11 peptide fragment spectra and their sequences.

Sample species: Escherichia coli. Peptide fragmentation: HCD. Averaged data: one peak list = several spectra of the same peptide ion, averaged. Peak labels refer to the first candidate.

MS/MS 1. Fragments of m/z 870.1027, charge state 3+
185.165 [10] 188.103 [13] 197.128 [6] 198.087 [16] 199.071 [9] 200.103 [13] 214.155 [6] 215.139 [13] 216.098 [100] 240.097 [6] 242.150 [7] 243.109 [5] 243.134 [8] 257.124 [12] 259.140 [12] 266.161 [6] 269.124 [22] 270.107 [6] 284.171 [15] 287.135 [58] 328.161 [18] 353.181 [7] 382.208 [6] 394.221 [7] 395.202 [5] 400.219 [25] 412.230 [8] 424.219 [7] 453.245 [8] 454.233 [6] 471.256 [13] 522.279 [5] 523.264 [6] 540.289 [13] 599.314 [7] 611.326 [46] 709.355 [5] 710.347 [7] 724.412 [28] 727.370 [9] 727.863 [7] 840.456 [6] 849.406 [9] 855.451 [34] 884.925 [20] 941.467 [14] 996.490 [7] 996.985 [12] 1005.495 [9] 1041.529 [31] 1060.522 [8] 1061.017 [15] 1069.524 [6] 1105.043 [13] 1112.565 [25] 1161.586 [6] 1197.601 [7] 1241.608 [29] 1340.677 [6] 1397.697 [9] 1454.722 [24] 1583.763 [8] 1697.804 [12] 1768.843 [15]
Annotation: 284.171 y2 +HK; 412.230 y3 +Q; 540.289 y4 +Q; 611.326 y5 +A; 724.412 y6 +I; 855.451 y7 +M; 1041.529 y8 +W; 1112.565 y9 +A; 1241.608 y10 +E; 1340.677 y11 +V; 1397.697 y12 +G; 1454.722 y13 +G; 727.863 y13²⁺; 1583.763 y14 +E; 1697.804 y15 +N; 849.406 y15²⁺; 1768.843 y16 +A; 884.925 y16²⁺; 941.467 y17²⁺ +I; 1005.495 y18²⁺ +Q; 1069.524 y19²⁺ +Q; 1105.043 y20²⁺ +A; 1161.586 y21²⁺ +L; 216.098 b2 +NT; 287.135 b3 +A; 400.219 b4 +L; 471.256 b5 +A; 599.314 b6 +Q; 727.370 b7 +Q; 840.456 b8 +I; 266.161 y2-H2O; 394.221 y3-H2O; 395.202 y3-NH3; 522.279 y4-H2O; 523.264 y4-NH3; 996.490 y18-H2O²⁺; 996.985 y18-NH3²⁺; 1060.522 y19-H2O²⁺; 1061.017 y19-NH3²⁺; 198.087 b2-H2O; 199.071 b2-NH3; 269.124 b3-H2O; 270.107 b3-NH3; 382.208 b4-H2O; 453.245 b5-H2O; 454.233 b5-NH3; 709.355 b7-H2O; 710.347 b7-NH3; 188.103 a2; 259.140 a3; 200.103 int. AQ; 214.155 int. QI-CO; 242.150 int. QI; 257.124 int. QQ; 328.161 int. AQQ
Rank 1: NTALAQQIANEGGVEAWMIAQQHK
Est. probability: 99%

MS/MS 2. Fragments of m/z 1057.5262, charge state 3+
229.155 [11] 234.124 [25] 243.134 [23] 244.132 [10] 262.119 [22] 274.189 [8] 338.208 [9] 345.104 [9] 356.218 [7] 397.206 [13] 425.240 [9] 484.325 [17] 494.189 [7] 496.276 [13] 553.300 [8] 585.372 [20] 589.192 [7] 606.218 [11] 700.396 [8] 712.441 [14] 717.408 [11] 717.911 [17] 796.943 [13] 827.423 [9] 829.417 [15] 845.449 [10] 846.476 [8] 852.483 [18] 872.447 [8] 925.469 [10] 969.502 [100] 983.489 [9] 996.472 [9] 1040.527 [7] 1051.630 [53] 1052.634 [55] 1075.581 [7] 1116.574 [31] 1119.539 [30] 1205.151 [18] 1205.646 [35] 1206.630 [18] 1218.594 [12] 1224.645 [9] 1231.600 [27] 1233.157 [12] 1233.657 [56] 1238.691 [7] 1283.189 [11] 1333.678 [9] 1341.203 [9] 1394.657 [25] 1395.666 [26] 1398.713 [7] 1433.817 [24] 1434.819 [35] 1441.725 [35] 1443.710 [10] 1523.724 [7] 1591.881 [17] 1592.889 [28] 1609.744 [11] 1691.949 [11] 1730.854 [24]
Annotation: 274.189 y2 +VR; 712.441 y6; 1052.634 y9 +PN(deam)K; 1238.691 y11 +AD; 1434.819 y13 +PV; 717.911 y13²⁺; 1592.889 y15 +GT; 796.943 y15²⁺; 1691.949 y16 +V; 846.476 y16²⁺; 1205.151 y22²⁺; 1233.657 y23²⁺ +G; 1283.189 y24²⁺ +V; 262.119 b2 +NF; 606.218 b5 +NDD; 1224.645 y23-H2O²⁺; 589.192 b5-NH3; 234.124 a2; 345.104 int. NDD; 1205.646 y22²⁺ iso1
Rank 1: NFNDDVGPYEQSLVGTPVADPN(deam)KPLEVVR
Est. probability: 90%

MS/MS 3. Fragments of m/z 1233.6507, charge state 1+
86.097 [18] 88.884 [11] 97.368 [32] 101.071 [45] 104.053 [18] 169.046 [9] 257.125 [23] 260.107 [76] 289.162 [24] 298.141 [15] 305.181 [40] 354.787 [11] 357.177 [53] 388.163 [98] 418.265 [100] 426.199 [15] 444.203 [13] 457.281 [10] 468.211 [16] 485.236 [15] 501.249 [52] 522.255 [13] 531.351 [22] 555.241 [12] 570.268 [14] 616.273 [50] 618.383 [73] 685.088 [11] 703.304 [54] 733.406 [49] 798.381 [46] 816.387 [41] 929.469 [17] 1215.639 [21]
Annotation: 305.181 y3 +SAK; 418.265 y4 +I; 531.351 y5 +I; 618.383 y6 +S; 733.406 y7 +D; 260.107 b2 +MQ; 388.163 b3 +Q; 501.249 b4 +L; 616.273 b5 +D; 703.304 b6 +S; 816.387 b7 +I; 929.469 b8 +I; 798.381 b7-H2O; 1215.639 precursor-H2O; 257.125 int. QQ; 357.177 int. QLD; 444.203 int. QLDS; 485.236 int. QQLD; 86.097 immonium L/I; 101.071 immonium Q; 104.053 immonium M
Rank 1: MQQLDSIISAK
Est. probability: 99%

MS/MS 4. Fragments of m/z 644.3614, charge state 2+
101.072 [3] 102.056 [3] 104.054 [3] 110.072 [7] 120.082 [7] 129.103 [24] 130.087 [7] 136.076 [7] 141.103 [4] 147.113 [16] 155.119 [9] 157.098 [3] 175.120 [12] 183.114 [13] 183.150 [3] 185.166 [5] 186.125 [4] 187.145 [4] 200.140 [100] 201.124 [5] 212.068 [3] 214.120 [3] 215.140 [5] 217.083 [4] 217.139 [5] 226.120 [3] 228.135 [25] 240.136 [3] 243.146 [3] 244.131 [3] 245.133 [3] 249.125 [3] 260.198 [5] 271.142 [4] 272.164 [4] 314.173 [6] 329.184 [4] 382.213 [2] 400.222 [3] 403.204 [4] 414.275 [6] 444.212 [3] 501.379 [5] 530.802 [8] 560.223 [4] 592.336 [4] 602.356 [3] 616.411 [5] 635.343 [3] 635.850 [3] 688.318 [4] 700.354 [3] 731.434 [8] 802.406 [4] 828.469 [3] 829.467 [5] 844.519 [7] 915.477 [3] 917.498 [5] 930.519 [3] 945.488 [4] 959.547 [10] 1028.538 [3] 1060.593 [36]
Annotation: 147.113 y1 +K; 260.198 y2 +I; 501.379 y4 +KI; 616.411 y5 +D; 731.434 y6 +D; 844.519 y7 +I; 959.547 y8 +D; 1060.593 y9 +T; 530.802 y9²⁺; 228.135 b2 +NI; 329.184 b3 +T; 444.212 b4 +D; 1028.538 b9; 129.103 y1-H2O; 130.087 y1-NH3; 200.140 a2; 635.850 precursor-NH3²⁺; 187.145 int. IT-CO; 215.140 int. IT; 217.083 int. TD; 244.131 int. DK
Rank 1: NITDIDDKIIK
Est. probability: 99%

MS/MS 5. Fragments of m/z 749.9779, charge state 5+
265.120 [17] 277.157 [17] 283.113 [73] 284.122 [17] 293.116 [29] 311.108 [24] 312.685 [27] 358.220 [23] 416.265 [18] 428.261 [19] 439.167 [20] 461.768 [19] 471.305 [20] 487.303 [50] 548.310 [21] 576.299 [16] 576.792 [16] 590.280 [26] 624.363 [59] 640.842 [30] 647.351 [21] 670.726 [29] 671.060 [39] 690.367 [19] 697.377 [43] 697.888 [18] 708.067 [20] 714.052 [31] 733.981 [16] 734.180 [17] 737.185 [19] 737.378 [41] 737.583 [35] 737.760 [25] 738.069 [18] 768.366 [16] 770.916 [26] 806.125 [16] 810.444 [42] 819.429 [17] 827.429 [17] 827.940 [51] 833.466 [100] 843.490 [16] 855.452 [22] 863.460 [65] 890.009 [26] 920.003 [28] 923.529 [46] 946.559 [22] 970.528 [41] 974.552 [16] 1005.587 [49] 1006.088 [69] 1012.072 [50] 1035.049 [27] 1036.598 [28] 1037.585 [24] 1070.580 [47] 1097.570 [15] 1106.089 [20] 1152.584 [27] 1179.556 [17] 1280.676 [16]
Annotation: 416.265 y3 +IQR; 487.303 y4 +A; 624.363 y5 +H; 312.685 y5²⁺; 461.768 y8²⁺ +ANI; 1152.584 y10 +DD; 576.792 y10²⁺; 1280.676 y11 +K; 640.842 y11²⁺; 697.377 y12²⁺ +L; 770.916 y13²⁺ +F; 827.940 y14²⁺ +N; 863.460 y15²⁺ +A; 920.003 y16²⁺ +L; 970.528 y17²⁺ +T; 647.351 y17³⁺; 1035.049 y18²⁺ +E; 690.367 y18³⁺; 1070.580 y19²⁺ +A; 714.052 y19³⁺; 1106.089 y20²⁺ +A; 311.108 b2 +M(ox)Y; 439.167 b3 +Q; 1179.556 b9; 590.280 b9²⁺; 768.366 b12²⁺ +LNE; 819.429 y14-NH3²⁺; 1097.570 y20-NH3²⁺; 283.113 a2; 737.185 precursor-CH4SO⁵⁺; 284.122 a2 iso1; 697.888 y12²⁺ iso1; 737.378 precursor-CH4SO⁵⁺ iso1; 737.583 precursor-CH4SO⁵⁺ iso2
Rank 1: M(ox)YQDLIRNELNEAAETLANFLKDDANIHAIQR
Est. probability: 99%

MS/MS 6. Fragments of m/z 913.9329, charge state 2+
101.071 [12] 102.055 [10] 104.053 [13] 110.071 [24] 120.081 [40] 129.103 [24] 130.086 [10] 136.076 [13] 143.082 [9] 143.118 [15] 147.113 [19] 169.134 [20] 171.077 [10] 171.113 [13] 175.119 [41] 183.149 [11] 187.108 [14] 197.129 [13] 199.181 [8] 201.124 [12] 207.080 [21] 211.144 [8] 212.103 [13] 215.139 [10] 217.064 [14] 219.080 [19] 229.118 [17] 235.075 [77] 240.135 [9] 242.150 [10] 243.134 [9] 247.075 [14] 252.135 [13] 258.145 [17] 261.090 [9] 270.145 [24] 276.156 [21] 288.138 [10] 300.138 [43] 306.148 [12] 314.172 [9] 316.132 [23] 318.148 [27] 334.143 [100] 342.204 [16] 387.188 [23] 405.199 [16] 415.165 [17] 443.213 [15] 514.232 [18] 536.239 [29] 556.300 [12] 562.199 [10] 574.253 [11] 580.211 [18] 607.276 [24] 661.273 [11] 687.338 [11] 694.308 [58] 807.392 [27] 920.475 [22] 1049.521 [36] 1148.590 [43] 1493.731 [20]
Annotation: 147.113 y1 +K; 276.156 y2 +E; 405.199 y3 +E; 536.239 y4 +M; 607.276 y5 +A; 694.308 y6 +S; 807.392 y7 +I; 920.475 y8 +L; 1049.521 y9 +E; 1148.590 y10 +V; 1493.731 y13 +MDV; 235.075 b2 +M(ox)S; 334.143 b3 +V; 580.211 b5 +MD; 129.103 y1-H2O; 130.086 y1-NH3; 258.145 y2-H2O; 387.188 y3-H2O; 171.077 b2-CH4SO; 217.064 b2-H2O; 270.145 b3-CH4SO; 316.132 b3-H2O; 562.199 b5-H2O; 661.273 b6-H2O; 207.080 a2; 306.148 a3; 187.108 int. SV; 201.124 int. IS; 215.139 int. EL-CO; 219.080 int. MD-CO; 229.118 int. VE; 243.134 int. EL; 247.075 int. MD; 261.090 int. ME; 300.138 int. SVM-H2O; 314.172 int. DVV; 318.148 int. SVM; 342.204 int. VEL; 443.213 int. DVVE; 102.055 immonium E; 104.053 immonium M
Rank 1: M(ox)SVMDVVELISAMEEK
Est. probability: 99%

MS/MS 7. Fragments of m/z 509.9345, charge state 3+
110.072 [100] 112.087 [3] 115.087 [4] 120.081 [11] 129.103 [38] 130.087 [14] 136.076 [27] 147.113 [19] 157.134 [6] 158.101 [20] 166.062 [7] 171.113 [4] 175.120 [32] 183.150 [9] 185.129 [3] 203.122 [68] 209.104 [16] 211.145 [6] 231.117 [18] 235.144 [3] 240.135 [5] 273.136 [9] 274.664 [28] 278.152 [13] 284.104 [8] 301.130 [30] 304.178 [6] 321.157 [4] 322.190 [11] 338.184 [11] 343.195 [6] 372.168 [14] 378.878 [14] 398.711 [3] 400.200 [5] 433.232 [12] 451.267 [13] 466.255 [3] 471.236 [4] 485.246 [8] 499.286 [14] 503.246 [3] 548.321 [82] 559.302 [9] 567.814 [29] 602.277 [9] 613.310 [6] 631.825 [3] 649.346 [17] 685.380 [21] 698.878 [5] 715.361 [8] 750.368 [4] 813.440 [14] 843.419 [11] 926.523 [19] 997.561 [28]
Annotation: 175.120 y1 +R; 338.184 y2 +Y; 451.267 y3 +L; 548.321 y4 +P; 274.664 y4²⁺; 685.380 y5 +H; 343.195 y5²⁺; 813.440 y6 +Q; 926.523 y7 +L; 997.561 y8 +A; 499.286 y8²⁺; 567.814 y9²⁺ +H; 378.878 y9³⁺; 649.346 y10²⁺ +Y; 433.232 y10³⁺; 698.878 y11²⁺ +V; 466.255 y11³⁺; 231.117 b2 +MV; 602.277 b5 +YHA; 715.361 b6 +L; 843.419 b7 +Q; 321.157 y2-NH3; 398.711 y6-NH3²⁺; 559.302 y9-NH3²⁺; 203.122 a2; 157.134 int. AL-CO; 183.150 int. PL-CO; 185.129 int. AL; 209.104 int. HA; 211.145 int. PL; 273.136 int. YH-CO; 301.130 int. YH; 322.190 int. HAL; 372.168 int. YHA; 400.200 int. VYH; 471.236 int. VYHA; 485.246 int. YHAL; 110.072 immonium H; 112.087 immonium R-NH3; 136.076 immonium Y
Rank 1: MVYHALQHPLYR
Est. probability: 99%

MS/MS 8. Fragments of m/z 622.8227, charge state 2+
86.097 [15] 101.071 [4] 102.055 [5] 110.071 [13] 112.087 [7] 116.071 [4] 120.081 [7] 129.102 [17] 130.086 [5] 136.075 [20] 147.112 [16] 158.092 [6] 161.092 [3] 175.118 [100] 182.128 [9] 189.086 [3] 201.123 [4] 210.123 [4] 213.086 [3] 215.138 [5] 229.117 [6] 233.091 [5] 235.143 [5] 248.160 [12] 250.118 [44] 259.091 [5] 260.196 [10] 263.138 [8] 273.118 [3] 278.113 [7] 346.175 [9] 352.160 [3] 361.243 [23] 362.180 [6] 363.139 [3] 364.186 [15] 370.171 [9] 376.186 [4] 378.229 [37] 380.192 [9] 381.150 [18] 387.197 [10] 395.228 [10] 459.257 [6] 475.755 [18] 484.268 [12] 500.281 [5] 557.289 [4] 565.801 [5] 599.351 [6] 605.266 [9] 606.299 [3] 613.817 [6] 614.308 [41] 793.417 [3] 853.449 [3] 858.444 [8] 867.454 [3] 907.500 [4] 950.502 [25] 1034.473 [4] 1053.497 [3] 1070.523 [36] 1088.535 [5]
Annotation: 175.118 y1 +R; 387.197 y3 +PD; 500.281 y4 +L; 599.351 y5 +V; 378.229 y6²⁺ +R; 484.268 y8²⁺ +PD; 565.801 y9²⁺ +Y; 278.113 b2 +NY; 858.444 b7; 1070.523 b9 +PD; 158.092 y1-NH3; 273.118 y2-NH3; 370.171 y3-NH3; 853.449 y7-NH3; 950.502 y8-NH3; 475.755 y8-NH3²⁺; 557.289 y9-NH3²⁺; 1053.497 b9-NH3; 250.118 a2; 613.817 precursor-H2O²⁺; 614.308 precursor-NH3²⁺; 213.086 int. PD; 86.097 immonium L/I; 112.087 immonium R-NH3; 136.075 immonium Y
Rank 1: NYPDRVLPDR
Est. probability: 99%

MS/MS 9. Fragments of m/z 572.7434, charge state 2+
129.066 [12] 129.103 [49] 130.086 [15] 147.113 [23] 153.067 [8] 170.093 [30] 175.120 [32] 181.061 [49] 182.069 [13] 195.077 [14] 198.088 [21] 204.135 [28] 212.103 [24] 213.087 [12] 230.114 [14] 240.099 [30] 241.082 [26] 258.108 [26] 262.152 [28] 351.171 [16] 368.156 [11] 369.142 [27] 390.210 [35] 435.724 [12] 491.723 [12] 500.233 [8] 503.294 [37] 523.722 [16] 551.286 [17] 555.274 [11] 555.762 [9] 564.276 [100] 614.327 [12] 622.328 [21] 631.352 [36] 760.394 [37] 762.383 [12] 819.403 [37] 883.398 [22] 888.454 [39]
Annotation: 147.113 y1 +K; 204.135 y2 +G; 351.171 y3 +M(ox); 551.286 y5 +SL; 622.328 y6 +A; 883.398 y9 +GGM(ox); 129.103 y1-H2O; 130.086 y1-NH3; 762.383 y8-CH4SO; 819.403 y9-CH4SO; 198.088 b2-CH4SO
Rank 1: NM(ox)GGM(ox)ASLM(ox)GK
Est. probability: 90%

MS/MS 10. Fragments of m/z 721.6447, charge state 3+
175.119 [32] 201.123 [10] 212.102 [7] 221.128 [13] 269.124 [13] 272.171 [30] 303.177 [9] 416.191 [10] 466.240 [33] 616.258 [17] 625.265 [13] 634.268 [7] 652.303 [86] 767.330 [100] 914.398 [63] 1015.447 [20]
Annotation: 175.119 y1 +R; 303.177 y2 +Q; 466.240 y3 +Y; 652.303 y5 +GE; 767.330 y6 +D; 914.398 y7 +F; 1015.447 y8 +T; 634.268 b7; 616.258 b7-H2O; 212.102 int. PGG; 269.124 int. PGGG; 416.191 int. PGGGF
Rank 1: MPGGGFSAGTGGGNTFDGEYQR
Est. probability: 90%

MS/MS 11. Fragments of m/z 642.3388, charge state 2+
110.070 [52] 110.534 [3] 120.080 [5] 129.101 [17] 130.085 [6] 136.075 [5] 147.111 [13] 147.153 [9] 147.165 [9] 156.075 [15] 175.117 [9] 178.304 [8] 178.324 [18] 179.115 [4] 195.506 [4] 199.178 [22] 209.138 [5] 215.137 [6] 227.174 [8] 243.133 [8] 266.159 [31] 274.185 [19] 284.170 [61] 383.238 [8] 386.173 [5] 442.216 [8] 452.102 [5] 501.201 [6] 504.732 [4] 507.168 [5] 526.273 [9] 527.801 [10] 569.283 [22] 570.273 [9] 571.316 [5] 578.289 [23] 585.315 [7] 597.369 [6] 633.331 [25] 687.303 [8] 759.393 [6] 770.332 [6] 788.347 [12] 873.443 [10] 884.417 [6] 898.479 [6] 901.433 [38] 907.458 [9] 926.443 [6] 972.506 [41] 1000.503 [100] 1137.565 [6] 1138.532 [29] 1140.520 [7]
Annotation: 147.111 y1 +K; 284.170 y2 +H; 383.238 y3 +V; 597.369 y5 +TL; 527.801 y9²⁺; 585.315 y10²⁺ +D; 386.173 b3 +NDR; 501.201 b4 +D; 687.303 b6 +SV; 788.347 b7 +T; 901.433 b8 +L; 1000.503 b9 +V; 1137.565 b10 +H; 569.283 b10²⁺; 129.101 y1-H2O; 130.085 y1-NH3; 266.159 y2-H2O; 770.332 b7-H2O; 884.417 b8-NH3; 442.216 b8-H2O²⁺; 873.443 a8; 972.506 a9; 633.331 precursor-H2O²⁺; 215.137 int. TL; 110.070 immonium H
Rank 1: NDRDSVTLVHK
Est. probability: 99%